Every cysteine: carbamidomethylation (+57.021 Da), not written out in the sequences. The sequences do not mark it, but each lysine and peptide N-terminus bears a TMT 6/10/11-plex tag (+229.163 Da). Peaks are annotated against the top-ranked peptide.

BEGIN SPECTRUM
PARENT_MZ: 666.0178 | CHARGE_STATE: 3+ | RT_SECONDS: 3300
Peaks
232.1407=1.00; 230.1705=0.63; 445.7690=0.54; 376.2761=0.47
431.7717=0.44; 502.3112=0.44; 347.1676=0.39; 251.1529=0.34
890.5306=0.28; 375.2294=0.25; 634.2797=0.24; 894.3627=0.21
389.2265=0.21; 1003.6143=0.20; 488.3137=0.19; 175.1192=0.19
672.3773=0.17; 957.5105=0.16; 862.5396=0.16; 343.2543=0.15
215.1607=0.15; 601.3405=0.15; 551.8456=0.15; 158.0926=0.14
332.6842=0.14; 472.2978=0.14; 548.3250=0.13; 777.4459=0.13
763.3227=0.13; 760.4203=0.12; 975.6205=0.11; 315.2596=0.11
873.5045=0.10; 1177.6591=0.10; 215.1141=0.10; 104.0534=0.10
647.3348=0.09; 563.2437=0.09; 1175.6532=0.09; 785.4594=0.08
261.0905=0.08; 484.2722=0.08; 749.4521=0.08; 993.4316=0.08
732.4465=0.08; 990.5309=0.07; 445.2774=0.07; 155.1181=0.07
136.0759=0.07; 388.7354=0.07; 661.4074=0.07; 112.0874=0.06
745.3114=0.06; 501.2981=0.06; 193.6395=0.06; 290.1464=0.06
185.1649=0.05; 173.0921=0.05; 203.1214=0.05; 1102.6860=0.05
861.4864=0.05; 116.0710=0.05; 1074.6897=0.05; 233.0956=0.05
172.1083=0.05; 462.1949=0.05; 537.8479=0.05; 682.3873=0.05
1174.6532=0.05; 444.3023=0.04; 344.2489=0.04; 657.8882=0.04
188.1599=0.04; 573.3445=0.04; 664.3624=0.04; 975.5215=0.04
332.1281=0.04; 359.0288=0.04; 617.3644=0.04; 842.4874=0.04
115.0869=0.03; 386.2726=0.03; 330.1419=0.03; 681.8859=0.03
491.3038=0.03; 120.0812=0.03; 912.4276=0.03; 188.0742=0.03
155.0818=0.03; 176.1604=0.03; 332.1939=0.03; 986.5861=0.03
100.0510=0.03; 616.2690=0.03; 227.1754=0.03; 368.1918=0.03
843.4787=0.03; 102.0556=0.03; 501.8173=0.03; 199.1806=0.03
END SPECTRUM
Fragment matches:
* 175.1192 = y1 +R
* 232.1407 = y2 +G
* 347.1676 = y3 +D
* 462.1949 = y4 +D
* 563.2437 = y5 +T
* 634.2797 = y6 +A
* 763.3227 = y7 +E
* 894.3627 = y8 +M
* 993.4316 = y9 +V
* 386.2726 = b1 +R
* 193.6395 = b1²⁺
* 501.2981 = b2 +D
* 251.1529 = b2²⁺
* 664.3624 = b3 +Y
* 332.6842 = b3²⁺
* 777.4459 = b4 +L
* 389.2265 = b4²⁺
* 890.5306 = b5 +L
* 445.7690 = b5²⁺
* 1003.6143 = b6 +L
* 502.3112 = b6²⁺
* 1102.6860 = b7 +V
* 551.8456 = b7²⁺
* 617.3644 = b8²⁺ +M
* 681.8859 = b9²⁺ +E
* 158.0926 = y1-NH3
* 215.1141 = y2-NH3
* 330.1419 = y3-NH3
* 616.2690 = y6-H2O
* 745.3114 = y7-H2O
* 484.2722 = b2-NH3
* 647.3348 = b3-NH3
* 760.4203 = b4-NH3
* 873.5045 = b5-NH3
* 986.5861 = b6-NH3
* 749.4521 = a4
* 862.5396 = a5
* 975.6205 = a6
* 1074.6897 = a7
* 155.0818 = int(AT-H2O)
* 173.0921 = int(AT)
* 199.1806 = int(LL-CO)
* 227.1754 = int(LL)
* 233.0956 = int(ME-CO)
* 261.0905 = int(ME)
* 332.1281 = int(MEA)
* 102.0556 = imm(E)
* 104.0534 = imm(M)
* 112.0874 = imm(R-NH3)
* 136.0759 = imm(Y)
* 230.1705 = cleaved tag
* 682.3873 = b9²⁺ M+1
Best hit: RDYLLLVMEATDDGR
Match probability: 99%
Molecular formula: C83[13C]4H143N22[15N]O28S; Theoretical neutral mass: 1995.0298 Da; Share of listed intensity explained: 64%; Protein: Adipocyte plasma membrane-associated protein (Apmap, Q9D7N9); Organism: Mus musculus; Precursor neutral mass: 1995.032 Da; Order not fixed by the main ion series: none

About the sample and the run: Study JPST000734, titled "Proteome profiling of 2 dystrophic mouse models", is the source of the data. Organism of origin: Mus musculus. Experimental condition: strain: C57BL/6 background; material: tibialis anterior muscle; health: mixed: healthy and Duchenne muscular dystrophy models; multiplexed genotypes: wild type, mdx, mdx52 (3 mice each); fraction: IEF fraction 26. Enzyme used for proteolysis: trypsin. MS/MS on Q Exactive, fragmentation by HCD.